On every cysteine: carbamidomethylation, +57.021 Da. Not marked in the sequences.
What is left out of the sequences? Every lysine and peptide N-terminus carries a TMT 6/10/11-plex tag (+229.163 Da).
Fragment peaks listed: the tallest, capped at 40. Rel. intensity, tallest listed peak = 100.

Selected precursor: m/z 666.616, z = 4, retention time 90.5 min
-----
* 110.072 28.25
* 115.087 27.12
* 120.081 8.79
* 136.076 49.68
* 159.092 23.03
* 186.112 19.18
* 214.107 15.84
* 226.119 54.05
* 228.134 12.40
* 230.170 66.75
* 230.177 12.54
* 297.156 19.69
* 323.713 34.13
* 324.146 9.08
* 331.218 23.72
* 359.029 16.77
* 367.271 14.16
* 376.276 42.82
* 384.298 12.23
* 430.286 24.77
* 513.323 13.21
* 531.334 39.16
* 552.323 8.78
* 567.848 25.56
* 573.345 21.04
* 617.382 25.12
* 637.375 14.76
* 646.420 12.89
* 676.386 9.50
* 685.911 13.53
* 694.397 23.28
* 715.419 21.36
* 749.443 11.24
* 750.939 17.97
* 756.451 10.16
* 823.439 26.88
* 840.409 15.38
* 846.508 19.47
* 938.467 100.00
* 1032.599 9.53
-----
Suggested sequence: TVTYEDPQAVGGLASALDNRK
Probability correct: 0.99
Cleavages seen: 13 of 20; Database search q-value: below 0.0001; From protein: TOM1-like protein 2 (TOM1L2, Q6ZVM7); Organism: Homo sapiens; Residues whose order the peaks leave open: P7-Q8, V10-G11, G12-L13, S15-D18, N19-R20
Matched peaks: {"immonium Y": 136.08, "internal PQ": 226.12, "internal AVG": 228.13, "intact tag": 230.17, "internal PQA": 297.16, "y3^2+": 323.71, "b1": 331.22, "y1": 376.28, "b2": 430.29, "b3-H2O": 513.32, "b3": 531.33, "y8^2+": 552.32, "y10^2+": 637.38, "y3": 646.42, "b4-H2O": 676.39, "b4": 694.40, "y12^2+": 715.42, "y13^2+": 750.94, "b5": 823.44, "b6": 938.47, "y7": 1032.60}

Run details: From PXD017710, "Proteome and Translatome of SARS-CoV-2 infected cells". The sample under study is from Homo sapiens. Recorded for this sample: run type: fraction series; material: cells; fraction: 4. Enzyme: trypsin. Spectra were acquired by HCD fragmentation; the instrument was Q Exactive HF.